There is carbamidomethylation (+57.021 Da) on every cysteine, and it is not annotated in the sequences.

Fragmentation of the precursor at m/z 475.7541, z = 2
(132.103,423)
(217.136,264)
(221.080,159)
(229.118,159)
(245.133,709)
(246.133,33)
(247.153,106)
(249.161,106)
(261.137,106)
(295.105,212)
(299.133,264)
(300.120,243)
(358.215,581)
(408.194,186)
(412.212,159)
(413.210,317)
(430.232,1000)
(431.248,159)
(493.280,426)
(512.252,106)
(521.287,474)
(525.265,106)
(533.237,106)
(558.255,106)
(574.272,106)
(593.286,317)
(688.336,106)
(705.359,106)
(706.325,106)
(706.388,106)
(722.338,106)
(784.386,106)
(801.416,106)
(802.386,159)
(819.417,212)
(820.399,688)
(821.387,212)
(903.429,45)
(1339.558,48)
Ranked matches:
- IMLYPSNI | 99%
Modifications: none | Molecular formula: C44H71N9O12S | Monoisotopic mass: 949.4943 Da | Intensity explained: 64% | Cleavages seen: 5 of 7 | Neutral mass: 949.494 Da
Fragment ions: y1 at 132.103, a2 at 217.136, y2-NH3 at 229.118, b2 at 245.133, b3 at 358.215, y4-H2O at 412.212, y4-NH3 at 413.210, y4 at 430.232, b4 at 521.287, y5 at 593.286, b6 at 705.359, y6 at 706.388, b7-H2O at 801.416, b7-NH3 at 802.386, b7 at 819.417, y7-NH3 at 820.399

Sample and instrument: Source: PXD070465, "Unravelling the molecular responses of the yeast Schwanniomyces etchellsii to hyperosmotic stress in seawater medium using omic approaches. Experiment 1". The sample: organism: Schwanniomyces etchellsii; strain: CECT 11406; material: yeast cells. The protease used was trypsin. Instrument used: TripleTOF 6600+.